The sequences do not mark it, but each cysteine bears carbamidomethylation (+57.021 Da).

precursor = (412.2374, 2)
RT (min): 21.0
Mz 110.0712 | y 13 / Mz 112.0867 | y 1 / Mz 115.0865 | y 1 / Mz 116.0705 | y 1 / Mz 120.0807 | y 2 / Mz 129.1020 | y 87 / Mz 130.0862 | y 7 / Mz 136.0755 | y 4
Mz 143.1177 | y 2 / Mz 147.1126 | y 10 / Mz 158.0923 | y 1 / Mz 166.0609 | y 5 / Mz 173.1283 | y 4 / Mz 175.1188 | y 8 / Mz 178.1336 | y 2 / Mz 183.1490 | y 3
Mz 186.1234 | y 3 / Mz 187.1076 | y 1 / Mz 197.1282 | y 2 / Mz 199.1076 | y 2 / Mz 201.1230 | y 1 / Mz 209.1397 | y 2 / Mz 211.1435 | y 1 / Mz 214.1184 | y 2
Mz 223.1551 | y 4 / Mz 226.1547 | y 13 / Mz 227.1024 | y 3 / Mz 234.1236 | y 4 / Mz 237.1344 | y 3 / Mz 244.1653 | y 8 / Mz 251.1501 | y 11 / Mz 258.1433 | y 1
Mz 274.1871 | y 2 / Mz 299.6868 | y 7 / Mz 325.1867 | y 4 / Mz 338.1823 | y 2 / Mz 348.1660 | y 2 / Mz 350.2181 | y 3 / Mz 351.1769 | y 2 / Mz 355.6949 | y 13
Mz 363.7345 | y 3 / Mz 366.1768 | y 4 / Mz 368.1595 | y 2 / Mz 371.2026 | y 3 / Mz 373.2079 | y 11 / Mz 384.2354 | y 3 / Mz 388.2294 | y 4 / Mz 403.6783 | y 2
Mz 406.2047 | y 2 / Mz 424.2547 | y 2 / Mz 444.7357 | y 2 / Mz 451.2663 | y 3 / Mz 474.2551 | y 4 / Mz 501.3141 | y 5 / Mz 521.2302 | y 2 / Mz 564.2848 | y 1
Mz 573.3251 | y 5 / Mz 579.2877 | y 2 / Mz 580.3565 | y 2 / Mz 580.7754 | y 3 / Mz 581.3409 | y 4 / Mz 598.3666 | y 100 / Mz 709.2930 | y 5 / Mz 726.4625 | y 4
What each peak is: y1 at 147.1126, y3 at 373.2079, y4 at 474.2551, y5 at 573.3251, y6^2+ at 355.6949, b2 at 251.1501, b3 at 350.2181, b4 at 451.2663, y1-18 at 129.1020, y1-17 at 130.0862, y2-18 at 258.1433, a2 at 223.1551, immonium H at 110.0712
Sequence: LHVTPEK, probability 99%
Theoretical neutral mass: 822.4600 Da | Explained intensity: 40% | Bonds covered: 5 of 6 | Protein match: Phosphatidylinositol-3-phosphatase SAC1 (SACM1L, A6QL88) | Location: 11-17 | Measured neutral mass: 822.460 Da

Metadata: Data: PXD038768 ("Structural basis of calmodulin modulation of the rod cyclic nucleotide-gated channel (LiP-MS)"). Sample organism: Bos taurus. Rod outer segments in LiP buffer, calmodulin titration, 5 min proteinase K or water, boiled, deoxycholate, TCEP/iodoacetamide, trypsin/Lys-C, C18 cleanup; Easy-nLC 1200 C18 120 min gradient, Orbitrap Exploris 480, 41-window DIA; pooled DDA for library. Conditions of this sample: material: rod outer segment membranes. Proteolytic enzyme: trypsin. Data were collected with HCD fragmentation on Orbitrap Exploris 480.